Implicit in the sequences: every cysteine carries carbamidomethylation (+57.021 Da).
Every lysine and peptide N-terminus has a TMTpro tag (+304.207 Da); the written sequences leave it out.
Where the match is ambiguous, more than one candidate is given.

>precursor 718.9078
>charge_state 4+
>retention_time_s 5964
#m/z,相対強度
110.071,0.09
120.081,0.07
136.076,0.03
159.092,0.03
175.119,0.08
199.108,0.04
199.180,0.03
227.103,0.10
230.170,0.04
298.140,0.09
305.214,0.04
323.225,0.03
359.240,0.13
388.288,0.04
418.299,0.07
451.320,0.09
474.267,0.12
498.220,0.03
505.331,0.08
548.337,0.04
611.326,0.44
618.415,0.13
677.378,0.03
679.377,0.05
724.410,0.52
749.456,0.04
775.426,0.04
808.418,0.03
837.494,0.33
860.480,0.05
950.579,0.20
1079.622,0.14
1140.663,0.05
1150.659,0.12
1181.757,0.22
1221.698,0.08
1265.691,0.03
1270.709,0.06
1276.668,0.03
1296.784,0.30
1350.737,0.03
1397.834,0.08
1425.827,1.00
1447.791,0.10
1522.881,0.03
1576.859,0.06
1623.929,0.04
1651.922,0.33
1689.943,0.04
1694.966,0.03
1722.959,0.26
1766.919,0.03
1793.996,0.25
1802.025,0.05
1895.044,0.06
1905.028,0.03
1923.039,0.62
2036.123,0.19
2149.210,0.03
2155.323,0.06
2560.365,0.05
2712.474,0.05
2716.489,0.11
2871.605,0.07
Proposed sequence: LSIMKDEPEAAELILHDALR
Match confidence: secure, 99%
Modified residues: only the fixed ones
Error: -0.1 ppm
Matched intensity: 85%
Protein match: Tetratricopeptide repeat protein 19, mitochondrial (Ttc19, D4A6D7)
Protein positions: 96-115
Taxon: Rattus norvegicus
Neutral mass: 2871.602 Da
Residues the ladder does not order: A18-L19
Identified fragments: 110.07 is imm H; 175.12 is y1; 199.11 is int. EP-CO; 227.10 is int. EP; 298.14 is int. PEA; 305.21 is cleaved tag; 359.24 is y3; 418.30 is b1; 474.27 is y4; 498.22 is int. PEAAE; 505.33 is b2; 548.34 is int. KD; 611.33 is y5; 618.42 is b3; 677.38 is int. KDE; 679.38 is int. MKD; 724.41 is y6; 749.46 is b4; 808.42 is int. MKDE; 837.49 is y7; 950.58 is y8; 1079.62 is y9; 1150.66 is y10; 1181.76 is b5; 1221.70 is y11; 1296.78 is b6; 1350.74 is y12; 1397.83 is a7; 1425.83 is b7; 1447.79 is y13; 1522.88 is b8; 1623.93 is a9; 1651.92 is b9; 1694.97 is a10; 1722.96 is b10; 1794.00 is b11; 1895.04 is a12; 1905.03 is b12-H2O; 1923.04 is b12; 2036.12 is b13; 2149.21 is b14

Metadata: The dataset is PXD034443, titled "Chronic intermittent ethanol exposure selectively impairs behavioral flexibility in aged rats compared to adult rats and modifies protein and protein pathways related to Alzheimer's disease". Species: Rattus norvegicus. Sample conditions: material: hippocampus; time: young adult (8 weeks old at start); tmt mix: ethanol gavage and water gavage rats; fraction: 4. Peptides were produced with trypsin as the protease. Measured on Q Exactive HF.